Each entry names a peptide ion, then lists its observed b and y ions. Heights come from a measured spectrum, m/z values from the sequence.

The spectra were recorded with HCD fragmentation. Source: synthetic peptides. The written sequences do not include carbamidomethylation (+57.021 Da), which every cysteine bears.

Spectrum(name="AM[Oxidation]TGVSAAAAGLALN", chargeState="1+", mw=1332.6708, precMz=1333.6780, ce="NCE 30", peaks=[(377.149, 29, "b4"), (476.217, 58, "b5"), (563.249, 32, "b6"), (634.286, 77, "b7"), (705.324, 94, "b8"), (776.361, 100, "b9"), (847.398, 68, "b10"), (904.419, 93, "b11"), (1017.503, 56, "b12"), (1088.541, 35, "b13")])

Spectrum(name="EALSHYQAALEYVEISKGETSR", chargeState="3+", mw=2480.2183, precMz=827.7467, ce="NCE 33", peaks=[(175.119, 10, "y1"), (201.087, 17, "b2"), (262.151, 4, "y2"), (314.171, 8, "b3"), (339.182, 7, "y6^2"), (363.199, 12, "y3"), (382.698, 14, "y7^2"), (401.203, 2, "b4"), (439.241, 15, "y8^2"), (450.714, 8, "b8^2"), (486.233, 13, "b9^2"), (492.241, 12, "y4"), (503.762, 16, "y9^2"), (538.262, 10, "b5"), (542.775, 14, "b10^2"), (549.263, 68, "y5"), (553.296, 11, "y10^2"), (607.296, 28, "b11^2"), (634.828, 15, "y11^2"), (677.358, 32, "y6"), (688.828, 10, "b12^2"), (699.349, 11, "y12^2"), (701.325, 17, "b6"), (738.362, 3, "b13^2"), (755.891, 7, "y13^2"), (764.390, 100, "y7"), (791.410, 6, "y14^2"), (826.928, 13, "y15^2"), (829.384, 14, "b7"), (877.474, 53, "y8"), (890.957, 10, "y16^2"), (900.421, 23, "b8"), (971.458, 45, "b9"), (972.489, 34, "y17^2"), (1006.516, 78, "y9"), (1041.019, 8, "y18^2"), (1084.535, 23, "y19^2"), (1084.542, 23, "b10"), (1105.585, 32, "y10"), (1213.585, 40, "b11"), (1268.648, 22, "y11"), (1376.648, 14, "b12"), (1397.691, 14, "y12"), (1475.717, 4, "b13"), (1510.775, 3, "y13"), (1604.759, 5, "b14"), (1652.849, 2, "y15")])

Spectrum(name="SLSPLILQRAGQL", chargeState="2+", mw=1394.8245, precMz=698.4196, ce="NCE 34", peaks=[(132.102, 1, "y1"), (201.123, 35, "b2"), (260.160, 2, "y2"), (288.155, 10, "b3"), (317.182, 1, "y3"), (385.208, 3, "b4"), (388.219, 1, "y4"), (498.292, 8, "b5"), (544.320, 17, "y5"), (554.846, 21, "y10^2"), (598.362, 2, "y11^2"), (611.376, 2, "b6"), (672.379, 44, "y6"), (785.463, 100, "y7"), (852.519, 1, "b8"), (898.547, 70, "y8"), (1008.620, 3, "b9"), (1011.631, 25, "y9"), (1079.657, 1, "b10"), (1108.684, 48, "y10"), (1136.679, 2, "b11"), (1195.716, 18, "y11"), (1264.737, 1, "b12")])

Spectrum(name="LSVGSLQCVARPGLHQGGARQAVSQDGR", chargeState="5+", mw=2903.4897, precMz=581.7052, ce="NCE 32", peaks=[(175.119, 9, "y1"), (201.123, 48, "b2"), (232.140, 51, "y2"), (357.213, 4, "b4"), (475.226, 3, "y4"), (489.578, 10, "y14^3"), (546.280, 4, "y16^3"), (562.258, 3, "y5"), (572.794, 14, "y11^2"), (578.631, 9, "y17^3"), (601.305, 24, "y12^2"), (630.665, 12, "y18^3"), (654.344, 38, "y19^3"), (665.335, 28, "y13^2"), (687.367, 37, "y20^3"), (732.363, 5, "y7"), (733.864, 6, "y14^2"), (740.710, 100, "y21^3"), (783.396, 83, "y22^3"), (821.091, 22, "y23^3"), (845.419, 7, "b8"), (850.102, 13, "y24^3"), (860.422, 5, "y8"), (867.443, 10, "y17^2"), (869.109, 100, "y25^3")])

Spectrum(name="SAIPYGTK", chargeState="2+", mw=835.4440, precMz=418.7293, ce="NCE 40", peaks=[(147.113, 46, "y1"), (159.076, 62, "b2"), (248.160, 31, "y2"), (272.160, 2, "b3"), (283.153, 13, "y5^2"), (305.182, 100, "y3"), (375.213, 1, "y7^2"), (468.245, 72, "y4"), (565.298, 94, "y5"), (678.382, 8, "y6")])